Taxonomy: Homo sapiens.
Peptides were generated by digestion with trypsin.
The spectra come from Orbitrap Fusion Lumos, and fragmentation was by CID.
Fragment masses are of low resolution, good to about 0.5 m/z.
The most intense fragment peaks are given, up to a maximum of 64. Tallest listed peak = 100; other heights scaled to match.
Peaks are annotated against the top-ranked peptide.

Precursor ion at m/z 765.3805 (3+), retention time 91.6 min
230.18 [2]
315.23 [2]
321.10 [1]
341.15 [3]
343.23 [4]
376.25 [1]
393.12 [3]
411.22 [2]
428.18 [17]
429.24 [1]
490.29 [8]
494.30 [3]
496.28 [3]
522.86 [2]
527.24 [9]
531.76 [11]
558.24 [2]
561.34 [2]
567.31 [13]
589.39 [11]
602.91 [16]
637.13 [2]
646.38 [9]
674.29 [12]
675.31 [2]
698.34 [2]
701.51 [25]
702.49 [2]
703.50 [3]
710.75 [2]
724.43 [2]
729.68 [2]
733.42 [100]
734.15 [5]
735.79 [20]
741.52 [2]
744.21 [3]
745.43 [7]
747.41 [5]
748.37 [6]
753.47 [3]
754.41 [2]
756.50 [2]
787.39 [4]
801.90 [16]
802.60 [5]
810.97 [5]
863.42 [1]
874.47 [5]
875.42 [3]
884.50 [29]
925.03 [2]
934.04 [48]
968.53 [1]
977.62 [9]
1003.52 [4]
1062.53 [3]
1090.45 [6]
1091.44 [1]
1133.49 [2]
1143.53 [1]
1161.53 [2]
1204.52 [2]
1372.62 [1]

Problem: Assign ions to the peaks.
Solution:
341.15 → y(3)
393.12 → b(1)
428.18 → y(4)
429.24 → y(4) 13C
494.30 → b(2)
527.24 → y(5)
531.76 → b(9)++
567.31 → b(10)++
602.91 → b(11)++
646.38 → b(12)++
674.29 → y(6)
675.31 → y(6) 13C
745.43 → b(14)-H2O++
787.39 → y(7)
801.90 → b(15)-H2O++
810.97 → b(15)++
863.42 → b(6)
874.47 → y(8)
884.50 → b(16)++
925.03 → b(17)-H2O++
934.04 → b(17)++
977.62 → b(18)++
1003.52 → y(9)
1062.53 → b(9)
1090.45 → y(10)
1091.44 → y(10) 13C
1133.49 → b(10)
1161.53 → y(11)
1204.52 → b(11)

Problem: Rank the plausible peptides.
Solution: [+229.1629]-YTPSGQAGAAASESLFVSNHA
ID confidence: 99%

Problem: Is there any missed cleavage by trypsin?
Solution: There are none.

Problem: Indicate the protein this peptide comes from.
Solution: Fructose-bisphosphate aldolase A (ALDOA, P04075), residues 343 to 363.

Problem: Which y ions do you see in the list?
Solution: y3, y4, y5, y6, y7, y8, y9, y10 and y11.